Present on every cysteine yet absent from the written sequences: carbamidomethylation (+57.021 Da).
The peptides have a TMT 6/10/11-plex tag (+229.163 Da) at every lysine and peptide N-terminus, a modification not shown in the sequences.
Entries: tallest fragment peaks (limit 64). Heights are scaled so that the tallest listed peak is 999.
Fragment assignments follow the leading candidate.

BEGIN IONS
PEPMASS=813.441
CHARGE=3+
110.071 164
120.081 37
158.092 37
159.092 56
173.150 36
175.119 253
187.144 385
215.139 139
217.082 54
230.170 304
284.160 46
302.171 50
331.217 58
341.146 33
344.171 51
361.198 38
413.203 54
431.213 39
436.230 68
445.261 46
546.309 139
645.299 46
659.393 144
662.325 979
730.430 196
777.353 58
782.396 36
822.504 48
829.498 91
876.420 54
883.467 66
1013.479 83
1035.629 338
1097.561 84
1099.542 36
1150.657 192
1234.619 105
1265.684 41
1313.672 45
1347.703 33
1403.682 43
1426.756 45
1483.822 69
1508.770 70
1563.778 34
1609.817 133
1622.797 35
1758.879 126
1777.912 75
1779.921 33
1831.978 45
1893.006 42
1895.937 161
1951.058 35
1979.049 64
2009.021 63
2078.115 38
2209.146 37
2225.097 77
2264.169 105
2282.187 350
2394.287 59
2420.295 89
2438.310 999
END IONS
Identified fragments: 120.081: imm(F); 158.092: y1-NH3; 159.092: imm(W); 175.119: y1; 230.170: intact tag; 331.217: b1; 344.171: y2-NH3; 361.198: y2; 445.261: b2; 546.309: b3; 659.393: b4; 730.430: b5; 829.498: b6; 1035.629: y6; 1150.657: y7; 1265.684: y8; 1403.682: b12; 1508.770: y11; 1609.817: y12; 1779.921: y14; 1831.978: b14; 1893.006: y15; 1951.058: a15; 1979.049: b15; 2078.115: b16; 2438.310: precursor
First choice: TNTLAVTGGEDDKAFVWR
Confidence in the match: 0.99
Modifications: only the fixed ones
Chemical formula: C103[13C]8H174N26[15N]2O33
Calculated monoisotopic mass: 2437.3007 Da
Matched intensity: 46%
Bonds covered: 14 of 17
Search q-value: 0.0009
Species: Homo sapiens
Residues whose order the peaks leave open: G8-E10, K13-A14

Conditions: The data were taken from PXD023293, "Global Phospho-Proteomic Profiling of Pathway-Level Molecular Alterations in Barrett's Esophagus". In terms of species, the sample is from Homo sapiens. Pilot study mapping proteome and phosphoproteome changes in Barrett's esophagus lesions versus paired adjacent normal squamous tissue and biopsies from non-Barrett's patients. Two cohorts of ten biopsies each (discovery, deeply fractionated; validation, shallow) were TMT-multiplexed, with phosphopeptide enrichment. The proteins had been digested by trypsin. Instrument for these spectra: Q Exactive HF-X. Note that fragments of known charge are reported as if singly charged.